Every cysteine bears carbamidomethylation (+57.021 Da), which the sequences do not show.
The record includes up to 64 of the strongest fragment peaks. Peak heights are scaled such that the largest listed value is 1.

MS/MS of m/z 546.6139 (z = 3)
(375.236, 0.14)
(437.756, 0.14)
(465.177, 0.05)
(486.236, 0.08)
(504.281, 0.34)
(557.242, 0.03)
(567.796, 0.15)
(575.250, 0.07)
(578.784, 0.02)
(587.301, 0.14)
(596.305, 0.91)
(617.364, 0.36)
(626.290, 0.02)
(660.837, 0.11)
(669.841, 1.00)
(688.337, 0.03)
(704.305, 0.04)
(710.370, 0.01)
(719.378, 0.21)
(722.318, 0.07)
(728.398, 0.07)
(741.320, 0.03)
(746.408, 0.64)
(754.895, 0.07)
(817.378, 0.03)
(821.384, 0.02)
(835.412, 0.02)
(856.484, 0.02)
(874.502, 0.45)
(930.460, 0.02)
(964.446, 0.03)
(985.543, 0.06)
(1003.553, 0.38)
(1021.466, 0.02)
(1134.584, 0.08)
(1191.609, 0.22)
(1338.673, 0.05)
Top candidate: EAVFGMEKEIEISR (prob. 0.99)
Monoisotopic mass: 1636.8131 Da
Cleavages seen: 11 of 13
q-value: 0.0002
Neutral mass: 1636.820 Da
Order not fixed by the main ion series: I12-R14
Matched peaks: 375.236 (y3); 504.281 (y4); 617.364 (y5); 746.408 (y6); 874.502 (y7); 437.756 (y7^2); 1003.553 (y8); 1134.584 (y9); 567.796 (y9^2); 1191.609 (y10); 596.305 (y10^2); 1338.673 (y11); 669.841 (y11^2); 719.378 (y12^2); 754.895 (y13^2); 1021.466 (b9); 728.398 (y6-18); 856.484 (y7-18); 985.543 (y8-18); 587.301 (y10-18^2); 660.837 (y11-18^2); 710.370 (y12-18^2); 486.236 (b5-18)

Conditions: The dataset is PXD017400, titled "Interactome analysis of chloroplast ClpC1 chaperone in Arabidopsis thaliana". The sample under study is from Arabidopsis thaliana. Conditions of this sample: material: rosette leaf, StrepTactin affinity eluate. The digesting enzyme was trypsin. MS instrument: Q Exactive.